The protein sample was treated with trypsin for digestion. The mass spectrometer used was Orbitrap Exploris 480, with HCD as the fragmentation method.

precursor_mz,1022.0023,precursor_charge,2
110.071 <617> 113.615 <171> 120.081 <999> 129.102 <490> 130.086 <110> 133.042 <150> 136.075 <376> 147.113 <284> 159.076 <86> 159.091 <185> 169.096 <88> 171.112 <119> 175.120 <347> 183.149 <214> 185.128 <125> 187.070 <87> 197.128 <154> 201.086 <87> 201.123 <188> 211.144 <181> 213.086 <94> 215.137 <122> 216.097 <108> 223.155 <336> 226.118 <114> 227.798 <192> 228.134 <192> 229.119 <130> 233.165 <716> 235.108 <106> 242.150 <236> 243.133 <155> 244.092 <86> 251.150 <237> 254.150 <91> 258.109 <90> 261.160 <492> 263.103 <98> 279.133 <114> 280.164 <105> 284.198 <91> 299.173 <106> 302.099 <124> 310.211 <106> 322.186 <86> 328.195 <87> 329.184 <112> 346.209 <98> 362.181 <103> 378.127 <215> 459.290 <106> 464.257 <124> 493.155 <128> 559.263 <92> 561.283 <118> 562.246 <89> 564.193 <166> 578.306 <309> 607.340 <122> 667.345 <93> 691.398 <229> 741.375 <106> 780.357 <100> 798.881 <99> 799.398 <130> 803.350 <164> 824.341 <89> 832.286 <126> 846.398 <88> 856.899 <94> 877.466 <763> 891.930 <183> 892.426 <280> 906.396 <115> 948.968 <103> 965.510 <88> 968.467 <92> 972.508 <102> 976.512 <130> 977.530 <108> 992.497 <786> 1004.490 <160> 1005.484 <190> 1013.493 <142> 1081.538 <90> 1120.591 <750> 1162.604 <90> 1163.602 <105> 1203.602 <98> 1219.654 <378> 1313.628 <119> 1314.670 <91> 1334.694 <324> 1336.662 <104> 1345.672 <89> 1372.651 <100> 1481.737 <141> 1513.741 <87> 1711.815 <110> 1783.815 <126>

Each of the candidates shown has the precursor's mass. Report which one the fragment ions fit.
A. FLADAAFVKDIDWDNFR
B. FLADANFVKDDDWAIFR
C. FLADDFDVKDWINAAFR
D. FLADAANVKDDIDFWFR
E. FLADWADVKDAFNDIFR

Answer C: FLADDFDVKDWINAAFR. b and y ion matches: 6 for A, 7 for B, 18 for C, 6 for D and 6 for E.

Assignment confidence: 99%
Peak assignments: 120.081 (imm F); 159.076 (int(AD-CO)); 159.091 (imm W); 175.120 (y1); 185.128 (int(LA)); 187.070 (int(AD)); 228.134 (int(IN)); 233.165 (a2); 235.108 (int(DF-CO)); 261.160 (b2); 263.103 (int(DF)); 299.173 (int(INA)); 302.099 (int(ADD)); 322.186 (y2); 378.127 (int(DDF)); 464.257 (y4); 493.155 (int(DDFD)); 561.283 (y5-NH3); 562.246 (b5); 578.306 (y5); 691.398 (y6); 741.375 (y12^2); 798.881 (y13^2); 824.341 (b7); 877.466 (y7); 891.930 (y15^2); 892.426 (y15^2 13C); 992.497 (y8); 1013.493 (parent-NH3^2); 1120.591 (y9); 1219.654 (y10); 1334.694 (y11); 1481.737 (y12); 1711.815 (y14)